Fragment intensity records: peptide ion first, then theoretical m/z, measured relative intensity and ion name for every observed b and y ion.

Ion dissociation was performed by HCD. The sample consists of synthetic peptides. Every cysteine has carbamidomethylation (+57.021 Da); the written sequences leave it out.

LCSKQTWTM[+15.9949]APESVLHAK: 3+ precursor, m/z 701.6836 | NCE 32
peak 147.113 300 [y1]
peak 218.150 140 [y2]
peak 274.122 290 [b2]
peak 355.209 280 [y3]
peak 361.154 50 [b3]
peak 440.748 450 [y8^2+]
peak 452.721 40 [b7^2+]
peak 468.293 150 [y4]
peak 476.267 40 [y9^2+]
peak 503.245 30 [b8^2+]
peak 567.361 50 [y5]
peak 576.762 50 [b9^2+]
peak 600.308 80 [y11^2+]
peak 617.308 90 [b5]
peak 654.393 210 [y6]
peak 693.348 280 [y12^2+]
peak 718.355 110 [b6]
peak 783.436 110 [y7]
peak 880.489 999 [y8]
peak 904.435 130 [b7]
peak 915.464 90 [y16^2+]
peak 943.450 40 [b16^2+]
peak 951.526 300 [y9]
peak 995.480 110 [y17^2+]
peak 1005.482 50 [b8]
peak 1098.561 90 [y10]
peak 1199.609 40 [y11]
peak 1223.555 40 [b10]

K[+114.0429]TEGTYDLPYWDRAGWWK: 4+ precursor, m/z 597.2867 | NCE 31
peak 147.113 60 [y1]
peak 333.192 40 [y2]
peak 344.193 20 [b2]
peak 455.201 50 [b7^2+]
peak 455.556 200 [y10^3+]
peak 473.235 40 [b3]
peak 530.257 30 [b4]
peak 552.772 90 [y8^2+]
peak 576.293 20 [y4]
peak 631.305 120 [b5]
peak 634.304 150 [y9^2+]
peak 682.830 999 [y10^2+]
peak 739.372 100 [y11^2+]
peak 794.368 30 [b6]
peak 796.886 110 [y12^2+]
peak 803.431 40 [y6]
peak 870.405 20 [b13^2+]
peak 878.418 20 [y13^2+]
peak 909.395 230 [b7]
peak 918.458 20 [y7]
peak 1022.479 30 [b8]
peak 1104.537 60 [y8]
peak 1267.601 20 [y9]

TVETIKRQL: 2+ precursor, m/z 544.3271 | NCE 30
peak 201.123 649 [b2]
peak 330.166 150 [b3]
peak 379.748 150 [y6^2+]
peak 416.262 150 [y3]
peak 431.214 100 [b4]
peak 444.269 699 [y7^2+]
peak 478.780 100 [b8^2+]
peak 493.803 250 [y8^2+]
peak 657.441 200 [y5]
peak 758.488 450 [y6]
peak 887.531 999 [y7]

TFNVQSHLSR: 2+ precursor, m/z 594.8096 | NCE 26
peak 175.119 150 [y1]
peak 249.123 460 [b2]
peak 262.151 230 [y2]
peak 363.166 450 [b3]
peak 375.235 160 [y3]
peak 413.730 70 [y7^2+]
peak 462.235 340 [b4]
peak 470.752 849 [y8^2+]
peak 512.294 270 [y4]
peak 544.286 320 [y9^2+]
peak 590.293 60 [b5]
peak 599.326 689 [y5]
peak 727.385 969 [y6]
peak 814.384 80 [b7]
peak 826.453 470 [y7]
peak 927.468 60 [b8]
peak 940.496 999 [y8]